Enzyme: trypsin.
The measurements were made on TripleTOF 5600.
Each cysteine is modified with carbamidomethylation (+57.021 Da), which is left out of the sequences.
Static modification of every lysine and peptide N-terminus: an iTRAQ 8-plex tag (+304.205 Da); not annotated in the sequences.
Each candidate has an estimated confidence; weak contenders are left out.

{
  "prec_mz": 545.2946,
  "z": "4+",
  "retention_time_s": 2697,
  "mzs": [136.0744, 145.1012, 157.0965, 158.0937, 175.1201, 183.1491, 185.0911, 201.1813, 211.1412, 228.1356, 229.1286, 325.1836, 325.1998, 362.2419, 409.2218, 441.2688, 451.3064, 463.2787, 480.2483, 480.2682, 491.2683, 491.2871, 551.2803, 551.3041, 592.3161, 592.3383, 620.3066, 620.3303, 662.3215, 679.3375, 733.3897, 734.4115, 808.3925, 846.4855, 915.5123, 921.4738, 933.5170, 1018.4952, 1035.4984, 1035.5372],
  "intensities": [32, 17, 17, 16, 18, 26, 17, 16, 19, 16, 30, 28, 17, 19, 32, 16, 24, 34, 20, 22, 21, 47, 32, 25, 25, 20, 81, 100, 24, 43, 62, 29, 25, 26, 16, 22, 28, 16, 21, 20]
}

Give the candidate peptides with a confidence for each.
GEELLSPLNLEQAAYAR, 99%

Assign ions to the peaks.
[(136.0744, "imm. Y"), (157.0965, "int. SP-CO"), (158.0937, "y1-NH3"), (175.1201, "y1"), (185.0911, "int. SP"), (228.1356, "int. LN"), (229.1286, "y2-NH3"), (325.1836, "int. PLN"), (409.2218, "y3"), (463.2787, "a2"), (480.2483, "y4"), (491.2683, "b2"), (551.3041, "y5"), (592.3161, "a3"), (620.3303, "b3"), (662.3215, "y6-NH3"), (733.3897, "b4"), (808.3925, "y7"), (846.4855, "b5"), (915.5123, "b6-H2O"), (921.4738, "y8"), (933.5170, "b6"), (1018.4952, "y9-NH3"), (1035.5372, "y9")]

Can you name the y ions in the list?
y1, y3, y4, y5, y7, y8 and y9.

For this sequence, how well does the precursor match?
The calculated m/z comes out at 545.2982, for an error of -6.5 ppm.

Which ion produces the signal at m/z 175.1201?
It is y1 at m/z 175.1201: the last residue (R), charge 1+.